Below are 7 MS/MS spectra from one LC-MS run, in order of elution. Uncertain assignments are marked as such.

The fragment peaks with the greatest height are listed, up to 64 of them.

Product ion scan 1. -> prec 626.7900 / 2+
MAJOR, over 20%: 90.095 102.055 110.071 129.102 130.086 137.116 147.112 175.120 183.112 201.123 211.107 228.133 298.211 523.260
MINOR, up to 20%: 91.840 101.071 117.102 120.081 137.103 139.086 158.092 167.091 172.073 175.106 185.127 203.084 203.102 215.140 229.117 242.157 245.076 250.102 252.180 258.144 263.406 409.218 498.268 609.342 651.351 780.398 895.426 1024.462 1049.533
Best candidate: Q(+0.98)VEDEKNSFR
Reliability: 80%
Close rivals: QVEDEKNSFR selected as M+1 [5%]
Marked peaks (top candidate): 102.055 = a1, 120.081 = F immonium, 158.092 = y1-NH3, 175.120 = y1, 201.123 = a2, 211.107 = b2-H2O, 229.117 = b2, 409.218 = y3, 523.260 = y4, 651.351 = y5, 780.398 = y6, 895.426 = y7, 1024.462 = y8

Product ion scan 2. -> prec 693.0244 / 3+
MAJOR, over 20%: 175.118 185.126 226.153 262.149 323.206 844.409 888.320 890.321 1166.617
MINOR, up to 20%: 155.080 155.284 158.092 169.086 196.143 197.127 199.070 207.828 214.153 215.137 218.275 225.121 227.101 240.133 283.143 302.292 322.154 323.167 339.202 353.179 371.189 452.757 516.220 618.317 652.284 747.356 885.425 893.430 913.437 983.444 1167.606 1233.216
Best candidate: Q(+0.98)LQGPEKEPPKPEQVESR
Reliability: 50%
Close rivals: QLQ(+0.98)GPEKEPPKPEQVESR [40%]
Marked peaks (top candidate): 155.080 = internal GP, 158.092 = y1-NH3, 175.118 = y1, 215.137 = a2, 225.121 = b2-H2O, 226.153 = internal PK, 227.101 = internal PE, 262.149 = y2, 323.206 = internal PPK, 353.179 = b3-H2O, 371.189 = b3, 618.317 = y5, 747.356 = y6, 844.409 = y7, 893.430 = b8-H2O, 1166.617 = y10

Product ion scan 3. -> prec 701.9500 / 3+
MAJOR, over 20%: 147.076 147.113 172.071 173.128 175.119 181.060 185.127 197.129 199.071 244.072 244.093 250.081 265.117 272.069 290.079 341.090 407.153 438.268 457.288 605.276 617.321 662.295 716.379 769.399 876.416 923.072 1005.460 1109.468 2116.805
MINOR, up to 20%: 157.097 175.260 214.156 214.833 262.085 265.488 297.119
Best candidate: EC(+57.02)C(+57.02)EYDQIEC(+57.02)VC(+57.02)PGKR selected as M+1
Reliability: 90%
Close rivals: n/a
Marked peaks: 175.119 = y1, 244.093 = internal DQ, 262.085 = a2, 272.069 = b2-H2O, 290.079 = b2, 407.153 = internal YDQ, 457.288 = y4, 617.321 = y5, 716.379 = y6, 876.416 = y7, 1005.460 = y8

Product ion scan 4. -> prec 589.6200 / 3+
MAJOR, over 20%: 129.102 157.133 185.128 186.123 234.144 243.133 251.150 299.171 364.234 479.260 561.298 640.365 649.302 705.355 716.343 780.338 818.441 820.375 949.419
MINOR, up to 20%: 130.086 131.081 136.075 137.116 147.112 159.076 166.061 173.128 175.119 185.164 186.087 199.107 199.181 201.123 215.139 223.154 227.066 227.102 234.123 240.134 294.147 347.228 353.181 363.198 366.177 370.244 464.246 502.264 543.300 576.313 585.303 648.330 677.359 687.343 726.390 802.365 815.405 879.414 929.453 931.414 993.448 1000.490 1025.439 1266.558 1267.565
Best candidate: IHIDPEIQ(+0.98)DGSPTTSR
Reliability: 90%
Close rivals: n/a
Marked peaks: 175.119 = y1, 199.107 = internal PT, 215.139 = internal EI-CO, 223.154 = a2, 227.102 = internal PE, 240.134 = b4^2, 243.133 = internal EI, 251.150 = b2, 353.181 = b6^2, 363.198 = y3, 364.234 = b3, 366.177 = internal HID, 464.246 = y4, 479.260 = b4, 561.298 = y5, 576.313 = b5, 648.330 = y6, 677.359 = a6, 687.343 = b6-H2O, 705.355 = b6, 802.365 = y8-H2O, 818.441 = b7, 820.375 = y8, 931.414 = y9-H2O, 949.419 = y9

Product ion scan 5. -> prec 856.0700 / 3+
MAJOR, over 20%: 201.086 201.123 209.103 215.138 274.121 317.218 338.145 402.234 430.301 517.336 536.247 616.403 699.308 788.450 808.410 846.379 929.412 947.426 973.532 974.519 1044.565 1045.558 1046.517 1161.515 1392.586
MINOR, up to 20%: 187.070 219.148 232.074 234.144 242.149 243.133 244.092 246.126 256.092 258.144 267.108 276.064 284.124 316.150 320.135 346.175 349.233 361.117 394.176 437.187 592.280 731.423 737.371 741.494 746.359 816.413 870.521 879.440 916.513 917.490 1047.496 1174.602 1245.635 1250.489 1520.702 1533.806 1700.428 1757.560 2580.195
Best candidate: AHEPTYFTVDC(+57.02)AEAGQGDVSIGIK selected as M+1
Reliability: 85%
Close rivals: n/a
Marked peaks: 201.086 = internal AE, 201.123 = internal TV, 209.103 = b2, 232.074 = internal C(+57.02)A, 258.144 = internal SIG, 267.108 = internal HE, 276.064 = internal DC(+57.02), 316.150 = internal TVD, 317.218 = y3, 320.135 = b3-H2O, 338.145 = b3, 361.117 = internal C(+57.02)AE, 430.301 = y4, 517.336 = y5, 536.247 = b5, 616.403 = y6, 699.308 = b6, 731.423 = y7, 788.450 = y8, 846.379 = b7, 916.513 = y9, 929.412 = b8-H2O, 947.426 = b8, 973.532 = y10, 1044.565 = y11, 1161.515 = b10, 1392.586 = b12

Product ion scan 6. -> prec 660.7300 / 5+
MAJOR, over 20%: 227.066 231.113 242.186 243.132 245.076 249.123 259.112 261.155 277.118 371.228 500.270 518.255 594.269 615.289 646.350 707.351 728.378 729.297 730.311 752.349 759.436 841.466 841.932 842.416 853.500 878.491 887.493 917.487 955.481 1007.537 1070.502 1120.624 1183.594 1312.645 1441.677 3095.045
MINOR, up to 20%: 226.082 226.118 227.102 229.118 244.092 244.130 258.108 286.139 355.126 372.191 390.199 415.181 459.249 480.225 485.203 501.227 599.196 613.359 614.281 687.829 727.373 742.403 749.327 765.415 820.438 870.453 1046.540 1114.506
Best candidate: LKEEIDLLNRDLDDIEDENEQLKQENK selected as M+1
Reliability: 65%
Close rivals: LKEEIDLLN(+0.98)RDLDDIEDENEQLKQENK [25%]
Marked peaks (top candidate): 242.186 = b2, 244.130 = y2-NH3, 261.155 = y2, 371.228 = b3, 372.191 = y3-H2O, 390.199 = y3, 500.270 = b4, 501.227 = y4-NH3, 518.255 = y4, 613.359 = b5, 646.350 = y5, 687.829 = y11^2, 728.378 = b6, 742.403 = y6-NH3, 752.349 = y12^2, 759.436 = y6, 841.466 = b7, 841.932 = b14^2, 887.493 = y7

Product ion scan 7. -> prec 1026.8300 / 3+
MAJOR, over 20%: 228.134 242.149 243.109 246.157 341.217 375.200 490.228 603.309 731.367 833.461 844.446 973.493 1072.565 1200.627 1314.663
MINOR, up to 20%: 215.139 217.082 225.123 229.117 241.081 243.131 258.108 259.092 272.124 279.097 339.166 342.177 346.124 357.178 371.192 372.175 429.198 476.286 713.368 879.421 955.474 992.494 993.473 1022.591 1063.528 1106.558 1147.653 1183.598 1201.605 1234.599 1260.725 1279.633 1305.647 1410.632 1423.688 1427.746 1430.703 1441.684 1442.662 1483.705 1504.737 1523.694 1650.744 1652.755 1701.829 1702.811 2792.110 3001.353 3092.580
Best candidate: IQEELEHLNQASEEINQVELQLDEAR selected as M+1
Reliability: 90%
Close rivals: n/a
Marked peaks: 215.139 = internal EL-CO, 217.082 = internal SE, 225.123 = b2-NH3, 228.134 = internal LN, 229.117 = internal VE, 241.081 = internal EE-H2O, 242.149 = b2, 243.109 = internal NQ, 243.131 = internal EL, 246.157 = y2, 258.108 = internal QE, 259.092 = internal EE, 342.177 = internal NQV, 346.124 = internal SEE, 357.178 = y6-H2O^2, 371.192 = b3, 372.175 = internal EEL, 375.200 = y3, 429.198 = internal LDEA, 490.228 = y4, 603.309 = y5, 713.368 = y6-H2O, 731.367 = y6, 844.446 = y7, 879.421 = b7, 955.474 = y8-H2O, 973.493 = y8, 992.494 = b8, 1072.565 = y9, 1106.558 = b9, 1183.598 = y10-NH3, 1200.627 = y10, 1234.599 = b10, 1305.647 = b11, 1314.663 = y11, 1427.746 = y12, 1650.744 = b14

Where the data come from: Material from Homo sapiens was analysed. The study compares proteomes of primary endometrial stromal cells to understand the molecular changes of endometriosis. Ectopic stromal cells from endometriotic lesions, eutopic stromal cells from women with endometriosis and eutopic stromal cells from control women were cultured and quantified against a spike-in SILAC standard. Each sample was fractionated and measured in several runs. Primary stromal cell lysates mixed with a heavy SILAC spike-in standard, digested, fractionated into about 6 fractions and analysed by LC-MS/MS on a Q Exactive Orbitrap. Sample details: material: eutopic endometrial stromal cells; clinical group: control (no endometriosis); method: SILAC spike-in standard, Q Exactive LC-MS/MS. Proteins were subjected to digestion with trypsin. The fragmentation method was HCD.